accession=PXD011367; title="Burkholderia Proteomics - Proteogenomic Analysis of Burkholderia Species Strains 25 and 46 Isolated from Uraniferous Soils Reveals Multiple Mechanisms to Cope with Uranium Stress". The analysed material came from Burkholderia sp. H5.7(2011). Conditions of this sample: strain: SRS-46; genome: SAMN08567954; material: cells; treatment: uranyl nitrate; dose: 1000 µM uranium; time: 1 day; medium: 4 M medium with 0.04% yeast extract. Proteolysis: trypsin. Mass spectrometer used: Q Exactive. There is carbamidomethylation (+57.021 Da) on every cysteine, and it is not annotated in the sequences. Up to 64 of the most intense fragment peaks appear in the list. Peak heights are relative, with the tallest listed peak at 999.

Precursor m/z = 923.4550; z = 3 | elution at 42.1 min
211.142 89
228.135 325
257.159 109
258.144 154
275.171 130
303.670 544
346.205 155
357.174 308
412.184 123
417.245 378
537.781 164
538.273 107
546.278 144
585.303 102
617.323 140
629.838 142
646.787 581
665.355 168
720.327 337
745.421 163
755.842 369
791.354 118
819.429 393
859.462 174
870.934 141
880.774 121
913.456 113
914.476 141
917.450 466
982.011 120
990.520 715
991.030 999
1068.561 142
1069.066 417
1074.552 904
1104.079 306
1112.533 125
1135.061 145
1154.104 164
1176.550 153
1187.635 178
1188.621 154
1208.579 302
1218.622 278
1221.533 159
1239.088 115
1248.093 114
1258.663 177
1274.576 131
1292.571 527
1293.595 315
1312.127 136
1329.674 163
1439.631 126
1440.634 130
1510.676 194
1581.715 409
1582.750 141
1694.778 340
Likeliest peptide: EYGITREEQDAFAALSQNKAEAAQK
Conf.: 99%
Molecular formula: C118H186N34O43; Calculated monoisotopic mass: 2767.3413 Da; Precursor mass error: +0.7 ppm; Explained intensity: 51%; Backbone bonds with an ion: 13 of 24; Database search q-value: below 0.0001
Matched peaks:
ion	m/z
y2	275.171
y3	346.205
y4	417.245
y5	546.278
y6	617.323
y7	745.421
y8	859.462
y10	1074.552
y10++	537.781
y11	1187.635
y12	1258.663
y12++	629.838
y13++	665.355
b10	1221.533
b11	1292.571
b11++	646.787
b12	1439.631
b12++	720.327
b13	1510.676
b13++	755.842
b14	1581.715
b14++	791.354
b15	1694.778
b21++	1176.550
y2-H2O	257.159
y2-NH3	258.144
b11-H2O	1274.576
b23-NH3++	1239.088
precursor-H2O+++	917.450
b12 isotope	1440.634